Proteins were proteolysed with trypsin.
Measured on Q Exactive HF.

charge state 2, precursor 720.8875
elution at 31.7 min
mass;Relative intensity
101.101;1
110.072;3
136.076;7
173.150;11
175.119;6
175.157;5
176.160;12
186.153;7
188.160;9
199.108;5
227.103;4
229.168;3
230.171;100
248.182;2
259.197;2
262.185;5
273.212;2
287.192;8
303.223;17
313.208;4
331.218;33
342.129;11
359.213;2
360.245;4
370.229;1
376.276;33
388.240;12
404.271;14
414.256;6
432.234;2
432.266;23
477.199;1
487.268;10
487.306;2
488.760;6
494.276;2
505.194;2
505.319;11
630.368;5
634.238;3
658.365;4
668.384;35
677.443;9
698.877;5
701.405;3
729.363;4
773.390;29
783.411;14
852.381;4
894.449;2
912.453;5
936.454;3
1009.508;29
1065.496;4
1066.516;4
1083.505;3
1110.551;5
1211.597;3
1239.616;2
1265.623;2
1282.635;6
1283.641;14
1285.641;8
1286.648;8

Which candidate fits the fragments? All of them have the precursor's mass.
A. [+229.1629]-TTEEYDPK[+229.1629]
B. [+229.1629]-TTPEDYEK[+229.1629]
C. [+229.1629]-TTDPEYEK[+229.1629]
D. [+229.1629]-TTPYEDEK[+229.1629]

Option: B; peptide: [+229.1629]-TTPEDYEK[+229.1629]. Series b and y, matched ions: 6 for A, 13 for B, 10 for C and 9 for D.

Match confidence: 99%
Fragment ions: 136.076 -> Y immonium, 199.108 -> int(TP), 227.103 -> int(PE), 230.171 -> cleaved tag, 303.223 -> a1, 331.218 -> b1, 342.129 -> int(PED), 376.276 -> y1, 404.271 -> a2, 414.256 -> b2-H2O, 432.266 -> b2, 487.306 -> y2-H2O, 505.194 -> int(PEDY), 505.319 -> y2, 630.368 -> a4, 634.238 -> int(PEDYE), 658.365 -> b4, 668.384 -> y3, 773.390 -> b5, 783.411 -> y4, 894.449 -> y5-H2O, 912.453 -> y5, 936.454 -> b6, 1009.508 -> y6, 1065.496 -> b7, 1110.551 -> y7